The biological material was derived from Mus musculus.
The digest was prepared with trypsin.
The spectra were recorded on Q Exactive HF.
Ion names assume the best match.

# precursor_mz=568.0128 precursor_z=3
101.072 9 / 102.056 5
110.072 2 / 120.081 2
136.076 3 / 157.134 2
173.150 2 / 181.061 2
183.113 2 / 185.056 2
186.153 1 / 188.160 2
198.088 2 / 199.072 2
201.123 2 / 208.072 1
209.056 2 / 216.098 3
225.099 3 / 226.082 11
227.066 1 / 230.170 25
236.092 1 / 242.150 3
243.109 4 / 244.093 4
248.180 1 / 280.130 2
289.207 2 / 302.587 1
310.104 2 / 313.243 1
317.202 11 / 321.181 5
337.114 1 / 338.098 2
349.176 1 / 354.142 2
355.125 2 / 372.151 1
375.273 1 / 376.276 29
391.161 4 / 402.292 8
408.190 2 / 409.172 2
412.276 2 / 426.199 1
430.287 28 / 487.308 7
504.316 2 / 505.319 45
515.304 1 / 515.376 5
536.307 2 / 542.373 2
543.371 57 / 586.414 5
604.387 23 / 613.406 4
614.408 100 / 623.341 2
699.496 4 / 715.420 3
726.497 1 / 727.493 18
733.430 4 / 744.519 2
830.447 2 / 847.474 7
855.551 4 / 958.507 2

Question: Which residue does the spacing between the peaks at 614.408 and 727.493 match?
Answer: For a gap of 113.085, the match is leucine or isoleucine (L/I), with residue mass 113.084.

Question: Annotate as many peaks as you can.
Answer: imm. Q = 101.072, imm. E = 102.056, internal-NE-CO = 216.098, internal-NE-H2O = 226.082, tag ion = 230.170, internal-IQ = 242.150, internal-QN = 243.109, internal-NE = 244.093, a_1 = 289.207, b_1 = 317.202, internal-QNE-H2O = 354.142, internal-QNE = 372.151, y_1 = 376.276, a_2 = 402.292, b_2-H2O = 412.276, b_2 = 430.287, y_2-H2O = 487.308, y_2 = 505.319, a_3 = 515.376, b_3 = 543.371, a_4 = 586.414, y_3 = 604.387, b_4 = 614.408, a_5 = 699.496, y_4-H2O = 715.420, b_5 = 727.493, y_4 = 733.430, y_5-NH3 = 830.447, y_5 = 847.474, b_6 = 855.551, y_6-NH3 = 958.507

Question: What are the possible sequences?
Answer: [+229.1629]-SILAIQNEVEK[+229.1629] (99%)

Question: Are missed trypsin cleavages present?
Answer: Missed sites: 0.